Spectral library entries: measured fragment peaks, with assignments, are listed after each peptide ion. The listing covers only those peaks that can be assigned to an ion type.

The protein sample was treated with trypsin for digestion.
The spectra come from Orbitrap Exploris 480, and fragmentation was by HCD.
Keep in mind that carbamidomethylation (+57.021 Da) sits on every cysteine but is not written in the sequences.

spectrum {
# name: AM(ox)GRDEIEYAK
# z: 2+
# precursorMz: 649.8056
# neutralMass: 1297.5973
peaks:
	129.102=391 <y1-H2O>
	130.086=287 <y1-NH3>
	136.076=537 <imm. Y>
	147.113=501 <y1>
	200.139=72 <y2-H2O>
	201.122=28 <y2-NH3>
	218.150=358 <y2>
	459.704=69 <b8²⁺>
	510.253=57 <y4>
	612.275=50 <b6-CH4SO>
	617.806=999 <p-CH4SO²⁺>
	640.803=35 <p-H2O²⁺>
	676.272=82 <b6>
	725.360=55 <b7-CH4SO>
	789.356=103 <b7>
	854.400=329 <b8-CH4SO>
	890.407=36 <a8>
	918.398=445 <b8>
	1017.460=180 <b9-CH4SO>
	1053.461=65 <a9>
	1080.535=31 <y9>
	1081.464=167 <b9>
	1088.499=184 <b10-CH4SO>
	1124.500=81 <a10>
	1152.498=143 <b10>
}
Match confidence: near certain

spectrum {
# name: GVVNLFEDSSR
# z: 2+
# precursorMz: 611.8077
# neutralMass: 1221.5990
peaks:
	120.081=73 <imm. F>
	129.102=819 <a2>
	157.097=315 <b2>
	175.119=59 <y1>
	200.140=113 <int. NL-CO>
	214.118=335 <int. VN>
	228.135=77 <int. NL>
	256.166=105 <b3>
	349.182=274 <y3>
	370.209=53 <b4>
	464.209=208 <y4>
	483.294=72 <b5>
	593.251=410 <y5>
	723.300=41 <y6-NH3>
	740.320=999 <y6>
	853.404=429 <y7>
	950.417=60 <y8-NH3>
	967.445=645 <y8>
	1049.487=65 <y9-NH3>
	1066.515=189 <y9>
}
Match confidence: near certain

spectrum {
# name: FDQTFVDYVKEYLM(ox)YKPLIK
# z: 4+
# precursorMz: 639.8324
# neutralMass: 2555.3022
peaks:
	120.081=999 <imm. F>
	129.102=198 <y1-H2O>
	130.086=80 <y1-NH3>
	136.076=109 <imm. Y>
	147.113=89 <y1>
	183.149=21 <int. PL-CO>
	187.144=47 <y3²⁺>
	211.143=49 <int. PL>
	219.150=57 <int. FV-CO>
	221.128=138 <int. TF-CO>
	235.108=91 <a2>
	244.093=97 <int. DQ>
	247.144=20 <int. FV>
	249.123=52 <int. TF>
	251.104=35 <int. DY-CO>
	258.143=19 <int. KE>
	260.198=43 <y2>
	263.103=88 <b2>
	279.098=30 <int. DY>
	324.230=28 <int. PLI>
	327.131=27 <int. DQT-H2O>
	345.142=27 <int. DQT>
	362.171=22 <int. FVD>
	378.168=41 <int. VDY>
	452.323=25 <y4-H2O>
	470.335=135 <y4>
	474.198=24 <b4-H2O>
	598.427=29 <y5>
	607.000=20 <y14³⁺>
	721.409=68 <y11²⁺>
	761.497=46 <y6>
	770.944=21 <y12²⁺>
	820.472=23 <y13-CH4SO²⁺>
	844.530=28 <y7-CH4SO>
	852.480=23 <y13²⁺>
	877.989=21 <y14-CH4SO²⁺>
	908.519=29 <y7>
	909.992=92 <y14²⁺>
	959.523=86 <y15²⁺>
	1033.055=35 <y16²⁺>
	1083.581=29 <y17²⁺>
	1184.671=31 <y9>
	1249.718=24 <y10-CH4SO>
	1313.719=45 <y10>
}
Match confidence: near certain